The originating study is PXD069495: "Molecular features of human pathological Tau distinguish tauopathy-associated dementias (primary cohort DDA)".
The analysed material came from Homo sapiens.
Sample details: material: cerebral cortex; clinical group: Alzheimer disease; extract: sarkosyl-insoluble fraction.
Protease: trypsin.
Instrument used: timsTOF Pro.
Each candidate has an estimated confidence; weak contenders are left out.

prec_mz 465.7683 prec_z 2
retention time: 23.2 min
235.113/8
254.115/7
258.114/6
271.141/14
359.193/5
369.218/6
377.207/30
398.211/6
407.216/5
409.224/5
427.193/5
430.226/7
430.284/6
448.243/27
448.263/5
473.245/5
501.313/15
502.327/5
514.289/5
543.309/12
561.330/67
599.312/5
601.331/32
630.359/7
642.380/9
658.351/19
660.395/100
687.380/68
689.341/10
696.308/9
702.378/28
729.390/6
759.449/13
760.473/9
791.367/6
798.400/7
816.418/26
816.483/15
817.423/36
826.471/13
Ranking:
1) NGVVLATEK (prob. 99%)
Mods: none | Formula: C40H71N11O14 | Calculated monoisotopic mass: 929.5182 Da | Matched intensity: 46% | Cleavages seen: 6 of 8 | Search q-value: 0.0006 | Species: Homo sapiens | Observed mass: 929.522 Da | Cleavage: one end was not made by the enzyme | Order not fixed by the main ion series: T7-K9
Explained peaks: 254.115 (b3-NH3), 271.141 (b3), 359.193 (y3-H2O), 377.207 (y3), 430.226 (y4-H2O), 448.243 (y4), 543.309 (y5-H2O), 561.330 (y5), 642.380 (y6-H2O), 660.395 (y6), 759.449 (y7), 816.483 (y8)